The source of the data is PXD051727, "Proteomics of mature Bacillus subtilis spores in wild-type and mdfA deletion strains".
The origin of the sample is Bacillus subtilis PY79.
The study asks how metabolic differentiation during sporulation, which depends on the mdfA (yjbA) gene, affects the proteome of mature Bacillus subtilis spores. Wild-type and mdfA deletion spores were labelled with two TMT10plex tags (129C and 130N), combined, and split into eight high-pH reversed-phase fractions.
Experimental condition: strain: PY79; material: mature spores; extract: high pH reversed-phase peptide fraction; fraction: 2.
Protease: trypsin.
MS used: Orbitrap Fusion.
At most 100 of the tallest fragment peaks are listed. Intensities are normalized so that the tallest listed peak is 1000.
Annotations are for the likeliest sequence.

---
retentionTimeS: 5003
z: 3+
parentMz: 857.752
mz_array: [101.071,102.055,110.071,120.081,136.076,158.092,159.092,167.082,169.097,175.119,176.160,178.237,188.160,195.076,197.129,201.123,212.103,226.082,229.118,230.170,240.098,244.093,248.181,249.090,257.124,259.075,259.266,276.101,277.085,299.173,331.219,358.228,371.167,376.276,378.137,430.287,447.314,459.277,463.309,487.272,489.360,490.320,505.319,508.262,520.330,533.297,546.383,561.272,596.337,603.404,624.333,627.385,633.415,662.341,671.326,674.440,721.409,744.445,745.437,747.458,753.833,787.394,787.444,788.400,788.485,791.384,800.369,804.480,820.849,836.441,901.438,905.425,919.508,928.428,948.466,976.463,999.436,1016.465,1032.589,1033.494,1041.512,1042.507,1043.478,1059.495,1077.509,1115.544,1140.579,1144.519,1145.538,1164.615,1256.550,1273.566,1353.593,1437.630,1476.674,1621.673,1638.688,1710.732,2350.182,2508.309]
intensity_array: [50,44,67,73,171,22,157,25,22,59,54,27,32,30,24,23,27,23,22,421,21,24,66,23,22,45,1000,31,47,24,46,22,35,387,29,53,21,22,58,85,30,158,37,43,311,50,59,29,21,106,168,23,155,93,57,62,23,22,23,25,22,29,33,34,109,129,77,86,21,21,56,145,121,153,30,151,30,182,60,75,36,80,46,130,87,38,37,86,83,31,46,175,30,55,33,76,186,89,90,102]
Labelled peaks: 376.28: y1 +K(+229.16), 463.31: y2 +S, 520.33: y3 +G, 633.42: y4 +I, 747.46: y5 +N, 804.48: y6 +G, 919.51: y7 +D, 1032.59: y8 +I, 331.22: b1 +(+229.16)-T, 430.29: b2 +V, 533.30: b3 +C, 662.34: b4 +E, 791.38: b5 +E, 905.43: b6 +N, 976.46: b7 +A, 1077.51: b8 +T, 1353.59: b10 +M(+15.99)E, 1059.50: b8-H2O, 948.47: a7, 102.06: immonium E, 159.09: immonium W, 230.17: tag ion
Match: (+229.16)-TVCEENATM(+15.99)EWIDGNIGSK(+229.16), probability 0.98
Modifications: a TMT 6/10/11-plex tag on the N-terminus, oxidation on M9 and a TMT 6/10/11-plex tag on K19
Elemental formula: C103[13C]8H177N25[15N]2O38S2
Calculated mass: 2570.2398 Da
Share of listed intensity explained: 34%
Backbone bonds with an ion: 17 of 18
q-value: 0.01
Protein: Iron-sulfur cluster assembly protein SufB (sufB, O32162)
Residues: 276-294
Precursor neutral mass: 2570.234 Da
Stretches of unproven order: M9-E10